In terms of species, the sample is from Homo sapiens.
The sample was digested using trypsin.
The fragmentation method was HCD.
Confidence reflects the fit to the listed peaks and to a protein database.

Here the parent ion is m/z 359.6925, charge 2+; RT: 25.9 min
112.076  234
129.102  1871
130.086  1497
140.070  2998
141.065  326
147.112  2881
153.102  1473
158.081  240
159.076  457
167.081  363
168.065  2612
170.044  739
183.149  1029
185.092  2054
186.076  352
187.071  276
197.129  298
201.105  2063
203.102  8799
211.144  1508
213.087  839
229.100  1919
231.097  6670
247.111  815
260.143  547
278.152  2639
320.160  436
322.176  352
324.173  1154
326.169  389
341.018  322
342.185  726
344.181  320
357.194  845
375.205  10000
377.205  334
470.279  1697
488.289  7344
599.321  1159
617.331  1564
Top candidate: TELPMK [almost certain]
Mass error: -3.7 ppm | Explained intensity: 78% | Protein match: Hyccin (HYCC1, Q9BYI3) | Observed mass: 717.370 Da | Order not shown by the fragments: none
What each peak is: 375.205 y3, 203.102 a2, 488.289 y4, 231.097 b2, 147.112 y1, 278.152 y2, 201.105 int(PM-CO), 229.100 int(PM), 129.102 y1-H2O, 470.279 y4-H2O, 617.331 y5, 211.144 int(LP), 130.086 y1-NH3, 599.321 y5-H2O, 183.149 int(LP-CO), 357.194 y3-H2O, 213.087 b2-H2O, 342.185 int(LPM), 260.143 y2-H2O, 326.169 b3-H2O, 344.181 b3